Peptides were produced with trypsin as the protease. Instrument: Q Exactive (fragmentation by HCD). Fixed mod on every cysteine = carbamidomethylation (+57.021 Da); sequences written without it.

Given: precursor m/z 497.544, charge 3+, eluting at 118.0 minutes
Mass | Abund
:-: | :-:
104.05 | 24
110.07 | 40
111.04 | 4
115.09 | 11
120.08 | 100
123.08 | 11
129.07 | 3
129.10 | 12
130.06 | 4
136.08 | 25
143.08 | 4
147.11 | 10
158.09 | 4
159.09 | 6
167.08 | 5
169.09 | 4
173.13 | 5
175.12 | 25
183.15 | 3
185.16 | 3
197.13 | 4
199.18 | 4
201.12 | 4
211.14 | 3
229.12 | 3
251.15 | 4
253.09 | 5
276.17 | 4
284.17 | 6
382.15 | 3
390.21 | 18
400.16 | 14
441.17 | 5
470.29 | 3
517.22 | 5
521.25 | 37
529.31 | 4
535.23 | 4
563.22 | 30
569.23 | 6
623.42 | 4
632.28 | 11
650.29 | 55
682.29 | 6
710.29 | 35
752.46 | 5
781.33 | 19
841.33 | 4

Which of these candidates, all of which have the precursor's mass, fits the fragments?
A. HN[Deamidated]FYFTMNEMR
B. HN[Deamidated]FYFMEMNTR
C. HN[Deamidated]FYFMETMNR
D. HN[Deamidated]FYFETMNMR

Candidate B. Count the b and y ions that match: 6 for A, 11 for B, 9 for C and 6 for D.

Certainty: almost certain, 98%
Peaks accounted for: 175.12 -> y1 | 276.17 -> y2 | 390.21 -> y3 | 521.25 -> y4 | 650.29 -> y5 | 781.33 -> y6 | 253.09 -> b2 | 400.16 -> b3 | 563.22 -> b4 | 710.29 -> b5 | 841.33 -> b6 | 158.09 -> y1-NH3 | 632.28 -> y5-H2O | 382.15 -> b3-H2O | 535.23 -> a4 | 682.29 -> a5 | 104.05 -> imm(M) | 110.07 -> imm(H) | 120.08 -> imm(F) | 136.08 -> imm(Y)